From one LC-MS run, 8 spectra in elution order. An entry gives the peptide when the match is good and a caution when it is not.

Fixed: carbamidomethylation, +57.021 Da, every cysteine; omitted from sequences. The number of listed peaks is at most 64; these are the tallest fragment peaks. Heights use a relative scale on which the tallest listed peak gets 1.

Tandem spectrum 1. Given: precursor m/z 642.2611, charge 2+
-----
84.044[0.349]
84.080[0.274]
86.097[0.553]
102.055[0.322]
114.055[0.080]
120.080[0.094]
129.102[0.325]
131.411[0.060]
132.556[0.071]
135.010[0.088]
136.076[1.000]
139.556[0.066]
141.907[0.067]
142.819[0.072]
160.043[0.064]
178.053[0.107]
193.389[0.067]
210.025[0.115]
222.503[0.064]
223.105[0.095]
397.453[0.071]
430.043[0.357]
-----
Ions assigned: nothing assigned
Top candidate: unassigned

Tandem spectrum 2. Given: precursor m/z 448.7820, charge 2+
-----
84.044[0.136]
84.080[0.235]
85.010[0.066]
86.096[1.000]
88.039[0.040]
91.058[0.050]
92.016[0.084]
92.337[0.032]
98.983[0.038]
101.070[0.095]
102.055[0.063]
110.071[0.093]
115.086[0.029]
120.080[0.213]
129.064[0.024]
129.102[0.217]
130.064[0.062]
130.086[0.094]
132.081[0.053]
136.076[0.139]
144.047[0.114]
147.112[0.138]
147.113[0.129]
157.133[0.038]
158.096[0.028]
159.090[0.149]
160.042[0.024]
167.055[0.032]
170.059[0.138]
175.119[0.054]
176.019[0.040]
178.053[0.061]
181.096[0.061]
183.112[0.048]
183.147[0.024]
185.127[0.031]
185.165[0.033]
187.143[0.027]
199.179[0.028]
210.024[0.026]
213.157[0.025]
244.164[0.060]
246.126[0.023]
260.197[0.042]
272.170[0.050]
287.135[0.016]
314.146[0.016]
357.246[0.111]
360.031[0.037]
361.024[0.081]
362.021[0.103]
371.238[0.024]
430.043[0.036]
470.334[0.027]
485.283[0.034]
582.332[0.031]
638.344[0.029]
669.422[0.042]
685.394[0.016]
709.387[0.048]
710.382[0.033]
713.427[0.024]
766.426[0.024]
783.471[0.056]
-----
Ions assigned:
y(1) +K: 147.113
y(2) +L: 260.197
y(3) +P: 357.246
y(4) +L: 470.334
y(6) +AQ: 669.422
y(7) +N: 783.471
y(1)-H2O: 129.102
y(1)-NH3: 130.086
internal NAQ: 314.146
Q-NH3 immonium: 84.044
K-NH3 immonium: 84.080
L/I immonium: 86.096
Q immonium: 101.070
Top candidate: INAQLPLK, almost certain
Mods: none; Theoretical neutral mass: 895.5491 Da; Precursor mass error: +0.4 ppm; Intensity explained: 44%; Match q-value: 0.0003; Source protein: Dephospho-CoA kinase domain-containing protein (Dcakd, Q8BHC4); Position in protein: 159-166

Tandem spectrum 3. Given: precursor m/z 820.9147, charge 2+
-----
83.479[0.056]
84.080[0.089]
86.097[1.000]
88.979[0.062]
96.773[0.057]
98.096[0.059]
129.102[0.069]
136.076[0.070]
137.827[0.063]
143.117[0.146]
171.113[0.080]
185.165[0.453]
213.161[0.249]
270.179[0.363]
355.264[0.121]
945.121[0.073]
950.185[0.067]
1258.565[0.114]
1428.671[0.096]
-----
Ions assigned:
y(11): 1258.565
y(13) +GI: 1428.671
b(2) +VI: 213.161
b(3) +G: 270.179
y(1)-H2O: 129.102
a(2): 185.165
internal IG-CO: 143.117
internal IG: 171.113
K-NH3 immonium: 84.080
L/I immonium: 86.097
Y immonium: 136.076
Top candidate: VIGIECSSISDYAVK, about even

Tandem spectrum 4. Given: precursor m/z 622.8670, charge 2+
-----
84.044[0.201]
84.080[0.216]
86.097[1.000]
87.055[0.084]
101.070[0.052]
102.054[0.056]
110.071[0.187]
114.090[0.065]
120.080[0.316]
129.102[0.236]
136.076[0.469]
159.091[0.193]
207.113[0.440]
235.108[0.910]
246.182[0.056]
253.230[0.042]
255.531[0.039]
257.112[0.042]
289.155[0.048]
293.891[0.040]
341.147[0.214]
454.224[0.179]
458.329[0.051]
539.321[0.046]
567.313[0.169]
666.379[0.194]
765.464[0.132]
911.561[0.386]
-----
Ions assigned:
y(2) +VK: 246.182
y(4) +LV: 458.329
y(8): 911.561
b(2) +YA: 235.108
y(1)-H2O: 129.102
a(2): 207.113
internal PDQ: 341.147
internal PDQIL: 567.313
internal PDQILV: 666.379
Q-NH3 immonium: 84.044
K-NH3 immonium: 84.080
L/I immonium: 86.097
Q immonium: 101.070
Y immonium: 136.076
Top candidate: YAVPDQILVVK, highly likely
Mods: none; Theoretical neutral mass: 1243.7176 Da; Precursor mass error: +1.5 ppm; Intensity explained: 76%; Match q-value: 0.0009; Source protein: Acetyl-coenzyme A synthetase 2-like, mitochondrial (Acss1, Q99NB1); Position in protein: 616-626

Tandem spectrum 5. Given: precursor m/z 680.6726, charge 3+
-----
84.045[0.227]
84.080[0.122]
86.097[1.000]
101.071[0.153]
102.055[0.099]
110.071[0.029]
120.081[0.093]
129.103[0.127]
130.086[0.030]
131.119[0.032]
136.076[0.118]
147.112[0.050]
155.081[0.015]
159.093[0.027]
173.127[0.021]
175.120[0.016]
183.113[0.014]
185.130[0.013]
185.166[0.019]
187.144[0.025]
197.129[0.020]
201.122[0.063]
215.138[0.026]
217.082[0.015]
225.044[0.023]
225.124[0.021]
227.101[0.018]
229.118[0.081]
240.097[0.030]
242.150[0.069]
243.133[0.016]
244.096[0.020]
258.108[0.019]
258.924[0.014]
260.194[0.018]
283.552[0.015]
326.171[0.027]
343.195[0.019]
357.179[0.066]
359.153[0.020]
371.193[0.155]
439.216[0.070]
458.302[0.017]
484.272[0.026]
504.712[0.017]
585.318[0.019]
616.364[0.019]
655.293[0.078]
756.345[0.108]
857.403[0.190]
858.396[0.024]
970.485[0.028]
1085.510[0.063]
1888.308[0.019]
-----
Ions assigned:
y(1) +K: 147.112
y(3) +YE: 439.216
y(5) +SE: 655.293
y(6) +T: 756.345
y(7) +T: 857.403
y(8) +I: 970.485
y(9) +D: 1085.510
b(2) +IQ: 242.150
b(3) +E: 371.193
b(4) +I: 484.272
b(5) +T: 585.318
y(1)-H2O: 129.103
y(1)-NH3: 130.086
b(2)-NH3: 225.124
a(3): 343.195
internal IT-CO: 187.144
internal IT-H2O: 197.129
internal LD-CO: 201.122
internal IT: 215.138
internal SE: 217.082
internal LD: 229.118
internal QE-H2O: 240.097
internal EI: 243.133
internal QE: 258.108
internal QLD: 357.179
E-H2O immonium: 84.045
K-NH3 immonium: 84.080
L/I immonium: 86.097
Q immonium: 101.071
E immonium: 102.055
Y immonium: 136.076
Top candidate: IQEITEQLDITTSEYEK, almost certain
Mods: none; Theoretical neutral mass: 2038.9946 Da; Precursor mass error: +0.6 ppm; Intensity explained: 85%; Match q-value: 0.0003; Source protein: 60 kDa heat shock protein, mitochondrial (Hspd1, P63038); Position in protein: 371-387

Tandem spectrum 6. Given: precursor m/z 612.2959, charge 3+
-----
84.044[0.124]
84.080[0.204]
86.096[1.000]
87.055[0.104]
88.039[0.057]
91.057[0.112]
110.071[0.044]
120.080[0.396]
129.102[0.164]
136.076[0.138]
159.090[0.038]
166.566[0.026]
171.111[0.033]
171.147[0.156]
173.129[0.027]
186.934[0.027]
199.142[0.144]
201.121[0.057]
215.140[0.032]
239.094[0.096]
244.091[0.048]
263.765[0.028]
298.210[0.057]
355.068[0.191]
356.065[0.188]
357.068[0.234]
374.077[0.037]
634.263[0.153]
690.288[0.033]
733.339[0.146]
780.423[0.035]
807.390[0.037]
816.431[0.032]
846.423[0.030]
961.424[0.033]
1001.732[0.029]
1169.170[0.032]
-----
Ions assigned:
y(5): 634.263
y(6) +V: 733.339
y(7) +I: 846.423
y(8) +D: 961.424
b(2) +VV: 199.142
b(3) +V: 298.210
y(1)-H2O: 129.102
a(2): 171.147
internal VA: 171.111
internal EN: 244.091
E-H2O immonium: 84.044
K-NH3 immonium: 84.080
L/I immonium: 86.096
N immonium: 87.055
D immonium: 88.039
F immonium: 120.080
Top candidate: VVVAENFDDIVNEEDK, highly likely
Mods: none; Theoretical neutral mass: 1833.8632 Da; Precursor mass error: +1.4 ppm; Intensity explained: 66%; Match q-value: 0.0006; Source protein: Protein disulfide-isomerase A3 (Pdia3, P27773); Position in protein: 380-395

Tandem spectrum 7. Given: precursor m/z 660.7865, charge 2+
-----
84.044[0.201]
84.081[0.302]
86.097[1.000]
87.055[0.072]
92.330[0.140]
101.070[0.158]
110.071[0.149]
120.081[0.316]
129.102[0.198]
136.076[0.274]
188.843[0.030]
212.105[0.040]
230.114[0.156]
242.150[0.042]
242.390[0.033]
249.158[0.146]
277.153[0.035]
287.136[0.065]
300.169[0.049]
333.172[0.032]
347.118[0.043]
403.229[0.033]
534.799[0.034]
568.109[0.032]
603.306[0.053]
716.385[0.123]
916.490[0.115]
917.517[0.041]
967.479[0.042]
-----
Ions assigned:
b(3) +TAG: 230.114
b(4) +G: 287.136
b(3)-H2O: 212.105
E-H2O immonium: 84.044
Top candidate: TAGGPECAEWSR, about even

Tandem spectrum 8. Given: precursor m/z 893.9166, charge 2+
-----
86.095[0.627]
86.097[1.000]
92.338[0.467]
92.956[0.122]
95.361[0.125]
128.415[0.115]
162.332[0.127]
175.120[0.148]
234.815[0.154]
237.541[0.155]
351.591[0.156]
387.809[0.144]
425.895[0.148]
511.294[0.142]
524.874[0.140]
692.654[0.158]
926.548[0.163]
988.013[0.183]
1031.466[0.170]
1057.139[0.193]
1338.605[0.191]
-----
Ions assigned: nothing assigned
Top candidate: unassigned

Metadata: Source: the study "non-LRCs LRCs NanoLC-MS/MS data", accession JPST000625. Origin (species): Mus musculus. Sample conditions: material: neural progenitor cells (CD133+CD24–), lateral ganglionic eminence; genotype: Tet-on H2B-GFP transgenic; treatment: doxycycline pulse at E9.5; time: embryonic day 17.5. Peptides were generated by digestion with trypsin. Mass spectrometer: Q Exactive.